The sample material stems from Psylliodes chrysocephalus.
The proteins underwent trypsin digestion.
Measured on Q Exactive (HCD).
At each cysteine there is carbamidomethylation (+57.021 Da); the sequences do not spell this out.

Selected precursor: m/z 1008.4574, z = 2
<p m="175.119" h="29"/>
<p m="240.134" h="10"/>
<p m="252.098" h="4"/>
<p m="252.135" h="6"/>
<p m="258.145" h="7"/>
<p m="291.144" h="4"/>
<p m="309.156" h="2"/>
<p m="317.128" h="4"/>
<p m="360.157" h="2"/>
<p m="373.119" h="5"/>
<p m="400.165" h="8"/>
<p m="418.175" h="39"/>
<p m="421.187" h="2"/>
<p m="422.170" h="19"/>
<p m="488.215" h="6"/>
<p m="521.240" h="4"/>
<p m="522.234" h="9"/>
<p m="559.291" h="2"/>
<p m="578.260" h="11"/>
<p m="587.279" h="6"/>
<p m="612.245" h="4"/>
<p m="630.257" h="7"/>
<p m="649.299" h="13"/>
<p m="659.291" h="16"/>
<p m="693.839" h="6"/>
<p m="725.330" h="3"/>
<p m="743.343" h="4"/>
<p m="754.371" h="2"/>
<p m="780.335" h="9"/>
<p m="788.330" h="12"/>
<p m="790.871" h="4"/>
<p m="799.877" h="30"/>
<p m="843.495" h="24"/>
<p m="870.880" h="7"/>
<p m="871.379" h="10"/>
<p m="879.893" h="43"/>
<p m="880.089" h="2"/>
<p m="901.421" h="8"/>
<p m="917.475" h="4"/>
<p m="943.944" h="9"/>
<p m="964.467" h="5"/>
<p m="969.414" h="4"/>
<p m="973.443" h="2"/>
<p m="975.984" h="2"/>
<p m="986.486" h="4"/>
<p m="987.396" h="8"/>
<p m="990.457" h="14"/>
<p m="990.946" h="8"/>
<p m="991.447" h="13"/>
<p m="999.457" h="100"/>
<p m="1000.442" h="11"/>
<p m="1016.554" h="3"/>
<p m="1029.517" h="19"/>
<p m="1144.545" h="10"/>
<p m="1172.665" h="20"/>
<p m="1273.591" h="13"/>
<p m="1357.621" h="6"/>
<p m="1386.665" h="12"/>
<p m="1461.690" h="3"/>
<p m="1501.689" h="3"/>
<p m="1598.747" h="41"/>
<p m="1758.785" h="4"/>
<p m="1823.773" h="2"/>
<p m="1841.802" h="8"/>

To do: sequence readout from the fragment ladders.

Given a precursor m/z of 1008.4574 and a charge of 2+, the neutral mass equals 2014.900 Da.

Starting from water plus a proton (19.018), the y series reads from the C-terminus:
y1 175.119: +156.101 = R
y3 421.187: +246.068 = tentatively D + M, order unknown
y4 522.234: +101.047 = T
y5 659.291: +137.057 = H
y6 788.330: +129.039 = E
y7 901.421: +113.091 = L/I
y8 1029.517: +128.096 = K
y9 1144.545: +115.028 = D
y10 1273.591: +129.046 = E
y11 1386.665: +113.074 = L/I
y12 1501.689: +115.024 = D
y13 1598.747: +97.058 = P
y14 1758.785: +160.038 = C(+57.02)
Last y -> MH+ (whole peptide): 257.12 = tentatively A + W, or E + K, order unknown

b ladder as read from the N-terminus, with a proton (1.007) as the base:
b2 258.145: +257.138 = tentatively E + K, or R + T, order unknown
b3 418.175: +160.030 = C(+57.02)
b5 630.257: +212.082 = tentatively D + P, order unknown
b6 743.343: +113.086 = L/I
b8 987.396: +244.053 = tentatively D + E, order unknown
b(n) 1357.621: +370.225 = residues left unassigned
b(n) 1841.802: +484.181 = residues left unassigned
Delta mass, final b ion to full peptide (MH+ minus water): 156.09 = R

These singly charged ions give only part of the sequence: [257.138 Da]CPDLEDKLEHT[246.068 Da]R. Each L may be isoleucine.

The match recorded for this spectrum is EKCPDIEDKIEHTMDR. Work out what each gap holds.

- EK: calculated 257.138, observed 257.138
- MD: calculated 246.067, observed 246.068
The peptide's calculated mass is 2014.909 Da.

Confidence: 99%
Interpreted peaks: y1 at 175.119, b2-H2O at 240.134, b2 at 258.145, internal-CPD at 373.119, b3-H2O at 400.165, b3 at 418.175, y3 at 421.187, y4 at 522.234, b5-H2O at 612.245, b5 at 630.257, y5 at 659.291, y11++ at 693.839, b6-H2O at 725.330, b6 at 743.343, y6 at 788.330, y13-H2O++ at 790.871, y13++ at 799.877, y14-H2O++ at 870.880, y14-NH3++ at 871.379, y14++ at 879.893, y7 at 901.421, y15++ at 943.944, b8-H2O at 969.414, b8 at 987.396, p-H2O++ at 999.457, y8 at 1029.517, y9 at 1144.545, y10 at 1273.591, b11 at 1357.621, y11 at 1386.665, y12 at 1501.689, y13 at 1598.747, y14 at 1758.785, b15-H2O at 1823.773, b15 at 1841.802